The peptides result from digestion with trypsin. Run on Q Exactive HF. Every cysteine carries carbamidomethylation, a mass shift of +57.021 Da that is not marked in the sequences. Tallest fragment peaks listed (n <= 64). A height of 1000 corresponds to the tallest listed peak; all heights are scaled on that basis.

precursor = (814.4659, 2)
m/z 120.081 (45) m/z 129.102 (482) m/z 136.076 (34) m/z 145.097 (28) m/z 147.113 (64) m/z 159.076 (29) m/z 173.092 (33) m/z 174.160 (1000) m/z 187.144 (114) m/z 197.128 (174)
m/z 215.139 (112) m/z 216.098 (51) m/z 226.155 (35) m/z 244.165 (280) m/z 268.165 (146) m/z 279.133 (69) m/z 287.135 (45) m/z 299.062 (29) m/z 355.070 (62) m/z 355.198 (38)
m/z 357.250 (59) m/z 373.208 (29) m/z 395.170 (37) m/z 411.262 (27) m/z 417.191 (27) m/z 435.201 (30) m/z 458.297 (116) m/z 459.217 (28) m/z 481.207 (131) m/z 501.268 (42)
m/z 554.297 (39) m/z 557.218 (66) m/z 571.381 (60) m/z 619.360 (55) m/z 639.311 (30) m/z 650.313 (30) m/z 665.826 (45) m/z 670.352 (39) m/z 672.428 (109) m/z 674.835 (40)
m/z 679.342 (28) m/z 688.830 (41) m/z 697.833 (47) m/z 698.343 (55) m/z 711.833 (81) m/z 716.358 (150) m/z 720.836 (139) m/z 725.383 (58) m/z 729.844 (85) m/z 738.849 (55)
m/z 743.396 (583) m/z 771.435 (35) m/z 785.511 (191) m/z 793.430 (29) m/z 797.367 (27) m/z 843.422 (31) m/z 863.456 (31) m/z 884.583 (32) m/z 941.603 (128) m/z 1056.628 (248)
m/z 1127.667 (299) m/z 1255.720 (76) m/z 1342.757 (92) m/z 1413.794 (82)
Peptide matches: {"ITASQADGVLTITLPK": "very strong, 99%"}
Explained intensity: 51%
Backbone bonds with an ion: 14 of 15
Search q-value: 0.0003
Peak labels: 129.10 [y1-H2O], 1127.67 [y11], 244.17 [y2], 1056.63 [y10], 785.51 [y7], 197.13 [b2-H2O], 268.17 [b3-H2O], 941.60 [y9], 458.30 [y4], 187.14 [a2], 215.14 [b2], 672.43 [y6], 1342.76 [y13], 1413.79 [y14], 1255.72 [y12], 147.11 [y1], 571.38 [y5], 357.25 [y3], 619.36 [y12-H2O 2+], 216.10 [int SQ], 287.14 [int ASQ], 501.27 [b5], 554.30 [b6-H2O], 355.20 [b4-H2O], 226.16 [y2-H2O], 173.09 [int TA], 884.58 [y8], 843.42 [b9], 159.08 [int AS], 373.21 [b4], 145.10 [int TA-CO]